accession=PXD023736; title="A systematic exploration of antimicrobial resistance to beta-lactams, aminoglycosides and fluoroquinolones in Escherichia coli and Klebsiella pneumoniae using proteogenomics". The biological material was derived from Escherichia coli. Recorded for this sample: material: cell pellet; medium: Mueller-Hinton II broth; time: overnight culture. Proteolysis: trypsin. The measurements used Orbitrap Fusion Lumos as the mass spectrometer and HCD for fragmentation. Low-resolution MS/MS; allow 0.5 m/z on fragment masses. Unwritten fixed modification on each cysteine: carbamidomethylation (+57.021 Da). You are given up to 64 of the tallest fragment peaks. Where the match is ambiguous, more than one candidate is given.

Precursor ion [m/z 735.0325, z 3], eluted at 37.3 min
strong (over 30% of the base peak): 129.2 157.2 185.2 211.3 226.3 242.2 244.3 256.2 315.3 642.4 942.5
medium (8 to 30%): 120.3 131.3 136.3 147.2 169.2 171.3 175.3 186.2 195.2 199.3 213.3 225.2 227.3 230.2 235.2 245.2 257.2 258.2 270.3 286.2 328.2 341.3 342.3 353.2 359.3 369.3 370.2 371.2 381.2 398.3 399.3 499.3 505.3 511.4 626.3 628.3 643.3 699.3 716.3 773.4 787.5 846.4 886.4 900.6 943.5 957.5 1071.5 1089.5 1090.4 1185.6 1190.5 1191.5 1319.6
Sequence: VGVLQGTTQETFGNEHW(+3.99)APK (90%)
Modifications: oxidation to kynurenine on W17 | Taxon: Escherichia coli
Fragment matches: 120.3: imm. F, 129.2: a2 or y1-H2O, 147.2: y1, 157.2: b2, 185.2: b4²⁺, 226.3: y2-H2O, 244.3: y2, 256.2: b3, 315.3: y3, 341.3: a4, 369.3: b4, 505.3: y4, 642.4: y5, 643.3: y5 M+1, 942.5: y8, 943.5: y8 M+1, 1071.5: y9-H2O, 1089.5: y9, 1090.4: y9 M+1, 1190.5: y10, 1191.5: y10 M+1, 1319.6: y11